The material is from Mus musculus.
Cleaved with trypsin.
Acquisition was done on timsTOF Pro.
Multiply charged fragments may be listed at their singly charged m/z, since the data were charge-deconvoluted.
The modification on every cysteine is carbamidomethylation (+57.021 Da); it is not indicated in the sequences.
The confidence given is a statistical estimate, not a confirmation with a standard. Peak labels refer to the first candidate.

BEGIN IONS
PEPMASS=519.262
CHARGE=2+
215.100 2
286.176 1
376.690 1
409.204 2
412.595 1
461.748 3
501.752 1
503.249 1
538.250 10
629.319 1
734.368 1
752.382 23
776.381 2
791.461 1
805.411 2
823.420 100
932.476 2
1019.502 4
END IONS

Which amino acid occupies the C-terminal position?
K = lysine.

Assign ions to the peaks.
215.100 -> b2, 286.176 -> AK(hib) internal, 376.690 -> y5++, 409.204 -> y3, 461.748 -> y7++, 538.250 -> y4, 629.319 -> b5, 734.368 -> y5-H2O, 752.382 -> y5, 776.381 -> b6, 805.411 -> y6-H2O, 823.420 -> y6

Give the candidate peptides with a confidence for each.
DVAK(hib)EFDK [0.90]

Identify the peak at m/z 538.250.
The peak at m/z 538.250 is y4: the last 4 residues (EFDK), charge 1+.

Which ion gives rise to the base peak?
m/z 823.420 = y6; the last 6 residues (AKEFDK), charge 1+.

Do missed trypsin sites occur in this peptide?
None present.